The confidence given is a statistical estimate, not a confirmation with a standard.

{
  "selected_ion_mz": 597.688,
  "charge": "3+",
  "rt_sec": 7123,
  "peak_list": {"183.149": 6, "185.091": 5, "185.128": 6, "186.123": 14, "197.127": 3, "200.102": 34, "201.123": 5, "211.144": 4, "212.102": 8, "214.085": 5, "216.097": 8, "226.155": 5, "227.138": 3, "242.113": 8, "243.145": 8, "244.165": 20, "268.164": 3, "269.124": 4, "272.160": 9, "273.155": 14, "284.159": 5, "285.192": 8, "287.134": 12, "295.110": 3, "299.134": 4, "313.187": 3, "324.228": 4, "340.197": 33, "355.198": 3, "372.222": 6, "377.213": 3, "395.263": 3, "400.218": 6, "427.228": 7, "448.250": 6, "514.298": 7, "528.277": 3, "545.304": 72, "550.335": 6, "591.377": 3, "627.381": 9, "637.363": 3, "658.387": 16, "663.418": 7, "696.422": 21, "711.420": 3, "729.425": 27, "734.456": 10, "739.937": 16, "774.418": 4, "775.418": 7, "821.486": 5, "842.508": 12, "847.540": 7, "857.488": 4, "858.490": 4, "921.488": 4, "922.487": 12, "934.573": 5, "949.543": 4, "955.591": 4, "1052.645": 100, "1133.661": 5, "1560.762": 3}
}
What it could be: {"GAALSPGGKPIIALPATTR": "firm"}
Chemical formula: C80H139N23O23 | Cleavages seen: 11 of 18 | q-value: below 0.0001 | Protein match: 4-hydroxybutyrate coenzyme A transferase (cat2, Q8KGD9) | Position in protein: 337-355 | Precursor neutral mass: 1790.042 Da | Residues whose order the peaks leave open: G1-A3, P6-K9, T17-R19
Explained peaks: 183.149 (int PI-CO), 185.091 (int SP), 185.128 (int AL), 186.123 (int GK), 200.102 (b3), 201.123 (int LS), 211.144 (int PI), 212.102 (int PGG), 226.155 (int KP), 242.113 (int SPG), 243.145 (int GGK), 273.155 (y5++), 285.192 (a4), 299.134 (int SPGG), 313.187 (b4), 324.228 (int PII), 340.197 (int PGGK), 355.198 (int LSPG), 372.222 (a5), 377.213 (y3), 395.263 (int PIIA), 400.218 (b5), 448.250 (y4), 528.277 (y5-NH3), 545.304 (y5), 550.335 (int PGGKPI), 658.387 (y6), 696.422 (y14++), 711.420 (y7-H2O), 729.425 (y7), 739.937 (y15++), 842.508 (y8), 949.543 (b11), 955.591 (y9), 1052.645 (y10), 1133.661 (b13)
Likely interfering peptide: TGIFM(+15.99)IGGGVPK/2 at m/z 596.82, with 244.165 (y2), 272.160 (b3), 514.298 (y6), 627.381 (y7), 774.418 (y8), 921.488 (y9)

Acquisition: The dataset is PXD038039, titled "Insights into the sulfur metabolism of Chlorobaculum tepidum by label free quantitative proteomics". The sample was prepared from Chlorobaculum tepidum TLS. Sample conditions: material: whole cell lysate; time: 40 hours post incubation. Peptides were generated by digestion with trypsin. Fragmentation method: HCD.